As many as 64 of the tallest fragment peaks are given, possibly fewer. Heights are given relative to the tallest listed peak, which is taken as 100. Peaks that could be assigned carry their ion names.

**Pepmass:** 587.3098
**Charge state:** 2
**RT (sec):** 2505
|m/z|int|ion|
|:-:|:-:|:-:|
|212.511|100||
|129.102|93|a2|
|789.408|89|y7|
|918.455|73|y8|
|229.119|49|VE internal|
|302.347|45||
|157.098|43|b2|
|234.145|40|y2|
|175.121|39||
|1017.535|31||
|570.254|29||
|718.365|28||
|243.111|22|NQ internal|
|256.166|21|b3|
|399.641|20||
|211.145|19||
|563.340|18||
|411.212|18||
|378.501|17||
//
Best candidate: GVVEANQIESK, secure
Formula: C49H84N14O19
Calculated monoisotopic mass: 1172.6037 Da
Share of listed intensity explained: 54%
Cleavages seen: 4 of 10
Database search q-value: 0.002
Protein: Mitochondrial import inner membrane translocase subunit TIM54 (TIM54, P47045)
Protein positions: 278-288
Organism: Saccharomyces cerevisiae
Neutral mass: 1172.605 Da
Cleavage: one end was not made by the enzyme
Order not shown by the fragments: G1-V2, A5-E9, S10-K11

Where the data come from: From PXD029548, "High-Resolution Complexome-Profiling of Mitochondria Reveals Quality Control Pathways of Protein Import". Source organism: Saccharomyces cerevisiae. Sample conditions: material: isolated mitochondria; extract: digitonin-solubilised protein complexes, blue native gel slice; fraction: gel slice 113. Digestion enzyme: trypsin. Mass spectrometer used: Orbitrap Exploris 480.